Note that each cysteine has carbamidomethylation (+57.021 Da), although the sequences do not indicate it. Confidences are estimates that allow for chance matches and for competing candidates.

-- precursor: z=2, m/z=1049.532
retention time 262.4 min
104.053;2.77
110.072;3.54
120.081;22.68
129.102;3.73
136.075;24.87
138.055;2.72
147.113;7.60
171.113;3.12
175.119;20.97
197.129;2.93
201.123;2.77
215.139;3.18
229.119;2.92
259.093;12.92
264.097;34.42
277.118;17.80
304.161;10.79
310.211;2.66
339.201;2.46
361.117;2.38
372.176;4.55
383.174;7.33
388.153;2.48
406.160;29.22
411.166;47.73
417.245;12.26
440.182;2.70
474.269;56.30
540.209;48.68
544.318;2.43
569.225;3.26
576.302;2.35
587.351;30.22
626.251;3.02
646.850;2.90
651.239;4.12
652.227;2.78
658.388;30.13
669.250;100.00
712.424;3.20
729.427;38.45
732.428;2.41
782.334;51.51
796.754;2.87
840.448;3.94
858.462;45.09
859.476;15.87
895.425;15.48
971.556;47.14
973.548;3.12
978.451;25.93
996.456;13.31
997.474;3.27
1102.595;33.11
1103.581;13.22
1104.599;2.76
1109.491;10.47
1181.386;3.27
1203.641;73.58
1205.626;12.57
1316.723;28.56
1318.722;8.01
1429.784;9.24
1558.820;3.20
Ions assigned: {"y(1) +R": 175.119, "y(2) +E": 304.161, "y(3) +L": 417.245, "y(4) +G": 474.269, "y(5) +L": 587.351, "y(6) +A": 658.388, "y(7) +A": 729.427, "y(8) +E": 858.462, "y(9) +L": 971.556, "y(10) +M": 1102.595, "y(11) +T": 1203.641, "y(12) +I": 1316.723, "b(2) +[Carbamyl]-GY": 264.097, "b(3) +F": 411.166, "b(4) +E": 540.209, "b(5) +E": 669.250, "b(6) +L": 782.334, "b(7) +I": 895.425, "b(8) +T": 996.456, "y(8)-H2O": 840.448, "b(5)-H2O": 651.239, "b(8)-H2O": 978.451, "b(9)-H2O": 1109.491, "a(3)": 383.174, "int. LG": 171.113, "int. IT-H2O": 197.129, "int. IT": 215.139, "int. EE": 259.093, "int. FE": 277.118, "int. EEL": 372.176, "int. FEE-H2O": 388.153, "int. FEE": 406.160, "int. YFE": 440.182, "int. YFEE": 569.225, "immonium M": 104.053, "immonium F": 120.081, "immonium Y": 136.075}
ID: [Carbamyl]-GYFEELITMLEAALGLER - near certain, 99%
Modifications: carbamylation on the N-terminus; Chemical formula: C94H148N22O30S; Explained intensity: 88%; Backbone bonds with an ion: 16 of 17; Protein: Clathrin heavy chain 1 (CLTC, Q00610); Location: 1294-1311; Protein's organism: Homo sapiens; Observed mass: 2097.049 Da

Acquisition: The sample was obtained from Homo sapiens. The sample: material: cell line; strain: KURAMOCHI. Digestion was done with trypsin. MS2 fragmentation method: HCD.